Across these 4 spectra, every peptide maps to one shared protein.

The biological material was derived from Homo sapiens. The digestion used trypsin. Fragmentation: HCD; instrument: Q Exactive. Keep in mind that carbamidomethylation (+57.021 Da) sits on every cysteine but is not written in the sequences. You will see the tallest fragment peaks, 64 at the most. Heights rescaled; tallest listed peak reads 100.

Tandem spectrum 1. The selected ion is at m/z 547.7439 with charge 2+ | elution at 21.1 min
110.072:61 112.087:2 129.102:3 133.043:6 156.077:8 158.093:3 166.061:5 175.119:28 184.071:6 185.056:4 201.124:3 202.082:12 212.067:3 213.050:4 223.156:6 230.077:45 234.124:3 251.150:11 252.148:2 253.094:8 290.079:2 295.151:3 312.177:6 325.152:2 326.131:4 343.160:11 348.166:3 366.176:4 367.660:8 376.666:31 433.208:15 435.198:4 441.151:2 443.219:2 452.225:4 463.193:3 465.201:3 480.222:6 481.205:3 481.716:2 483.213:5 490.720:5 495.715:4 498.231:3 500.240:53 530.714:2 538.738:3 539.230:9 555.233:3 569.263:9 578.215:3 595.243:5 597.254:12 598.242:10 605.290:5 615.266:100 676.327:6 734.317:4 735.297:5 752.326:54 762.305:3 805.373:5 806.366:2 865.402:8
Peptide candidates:
- NDLHN[Deamidated]GMHR	near certain
What each peak is: Imm-H 110.072; Imm-R-NH3 112.087; y1-NH3 158.093; y1 175.119; a2 202.082; b2-H2O 212.067; b2-NH3 213.050; internal-LH-CO 223.156; b2 230.077; internal-LH 251.150; internal-HN[Deamidated] 253.094; y2-NH3 295.151; y2 312.177; b3-H2O 325.152; b3-NH3 326.131; b3 343.160; internal-DLH 366.176; y6++ 376.666; y7++ 433.208; y3 443.219; a4 452.225; b4-NH3 463.193; b4 480.222; internal-DLHN[Deamidated] 481.205; y8-H2O++ 481.716; y4-NH3 483.213; y8++ 490.720; y4 500.240; prec-H2O++ 538.738; prec-NH3++ 539.230; b5-NH3 578.215; b5 595.243; y5-NH3 598.242; y5 615.266; y6-NH3 735.297; y6 752.326; y7 865.402

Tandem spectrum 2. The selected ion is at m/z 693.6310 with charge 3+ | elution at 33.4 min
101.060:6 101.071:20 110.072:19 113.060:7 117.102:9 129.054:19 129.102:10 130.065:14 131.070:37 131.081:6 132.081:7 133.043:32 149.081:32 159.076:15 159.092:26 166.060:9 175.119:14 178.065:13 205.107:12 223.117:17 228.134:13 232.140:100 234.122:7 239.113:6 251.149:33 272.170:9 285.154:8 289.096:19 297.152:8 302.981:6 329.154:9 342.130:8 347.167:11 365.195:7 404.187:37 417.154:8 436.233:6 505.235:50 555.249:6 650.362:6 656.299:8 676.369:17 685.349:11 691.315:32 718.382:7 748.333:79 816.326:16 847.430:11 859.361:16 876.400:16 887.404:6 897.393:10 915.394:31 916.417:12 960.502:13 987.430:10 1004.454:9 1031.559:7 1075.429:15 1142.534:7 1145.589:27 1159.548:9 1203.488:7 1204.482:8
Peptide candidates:
- TGTGTHTCVCQQGWTGN[Deamidated]GR	near certain
What each peak is: Imm-Q 101.071; Imm-H 110.072; a2 131.081; Imm-C(cam) 133.043; b2 159.076; Imm-W 159.092; y1 175.119; y2 232.140; internal-TH 239.113; internal-CQ 289.096; y3-H2O 329.154; y3 347.167; y4 404.187; internal-CQQ 417.154; y5 505.235; b6 555.249; b7 656.299; y6 691.315; y7 748.333; b8 816.326; y8-NH3 859.361; y8 876.400; a9 887.404; b9-H2O 897.393; b9 915.394; y9-NH3 987.430; y9 1004.454; b10 1075.429; b11 1203.488; b11 13C 1204.482

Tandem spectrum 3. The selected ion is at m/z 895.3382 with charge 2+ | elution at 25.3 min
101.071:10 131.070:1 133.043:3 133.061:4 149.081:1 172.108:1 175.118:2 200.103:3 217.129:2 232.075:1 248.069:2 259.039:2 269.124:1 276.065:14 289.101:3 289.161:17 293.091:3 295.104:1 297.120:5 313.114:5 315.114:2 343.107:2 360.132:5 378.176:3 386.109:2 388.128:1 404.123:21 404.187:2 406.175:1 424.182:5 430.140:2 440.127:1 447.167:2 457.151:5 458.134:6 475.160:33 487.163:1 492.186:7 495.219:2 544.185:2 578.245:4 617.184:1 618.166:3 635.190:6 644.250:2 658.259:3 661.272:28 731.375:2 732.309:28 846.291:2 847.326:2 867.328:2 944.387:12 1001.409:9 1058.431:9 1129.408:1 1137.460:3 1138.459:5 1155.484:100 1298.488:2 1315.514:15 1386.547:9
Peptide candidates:
- DCQACPGGPDAPCN[Deamidated]NR	very likely
What each peak is: Imm-Q 101.071; Imm-C(cam) 133.043; internal-QA-CO 172.108; y1 175.118; internal-QA 200.103; internal-AC 232.075; a2 248.069; b2 276.065; y2 289.161; internal-CPG 315.114; internal-CQA 360.132; b3-H2O 386.109; b3 404.123; y3 404.187; internal-PGGPD 424.182; a4 447.167; b4-H2O 457.151; b4-NH3 458.134; b4 475.160; internal-PCN[Deamidated]N 487.163; internal-PGGPDA 495.219; y11++ 578.245; b5-H2O 617.184; b5-NH3 618.166; b5 635.190; y5-NH3 644.250; y12++ 658.259; y5 661.272; y6 732.309; b8 846.291; y8 944.387; y9 1001.409; y10 1058.431; b11 1129.408; y11-NH3 1138.459; y11 1155.484; y12-NH3 1298.488; y12 1315.514; y13 1386.547

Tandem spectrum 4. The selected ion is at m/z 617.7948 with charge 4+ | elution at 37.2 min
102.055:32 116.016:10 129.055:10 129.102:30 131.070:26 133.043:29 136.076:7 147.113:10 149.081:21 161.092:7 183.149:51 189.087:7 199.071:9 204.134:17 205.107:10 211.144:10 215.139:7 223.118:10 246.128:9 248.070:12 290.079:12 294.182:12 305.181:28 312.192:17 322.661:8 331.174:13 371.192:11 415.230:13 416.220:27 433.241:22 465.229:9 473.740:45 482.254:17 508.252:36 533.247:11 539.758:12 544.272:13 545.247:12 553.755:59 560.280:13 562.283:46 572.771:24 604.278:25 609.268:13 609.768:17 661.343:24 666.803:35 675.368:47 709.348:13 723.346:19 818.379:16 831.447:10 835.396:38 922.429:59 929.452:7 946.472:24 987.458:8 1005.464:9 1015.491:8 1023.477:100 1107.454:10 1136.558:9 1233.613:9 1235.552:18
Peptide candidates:
- KGFRGN[Deamidated]GIDCEPITSCLEQTGK	very likely
What each peak is: Imm-E 102.055; y1-H2O 129.102; Imm-C(cam) 133.043; y1 147.113; internal-TS-CO 161.092; internal-PI-CO 183.149; internal-TS 189.087; y2 204.134; internal-PI 211.144; internal-IT 215.139; internal-SC 248.070; internal-CE 290.079; internal-PIT-H2O 294.182; y3 305.181; internal-PIT 312.192; b6-NH3++ 322.661; b6++ 331.174; internal-LEQ 371.192; y4-H2O 415.230; y4 433.241; b9-NH3++ 465.229; b9++ 473.740; y5-H2O 544.272; b10++ 553.755; y5 562.283; b11-H2O++ 609.268; b11-NH3++ 609.768; b6 661.343; b12++ 666.803; y6 675.368; b13++ 723.346; b8 831.447; y7 835.396; y8 922.429; b9-NH3 929.452; b9 946.472; y9-H2O 1005.464; y9 1023.477; y10 1136.558; y11 1233.613; b11 1235.552

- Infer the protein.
  Stabilin-2 (STAB2, Q8WWQ8).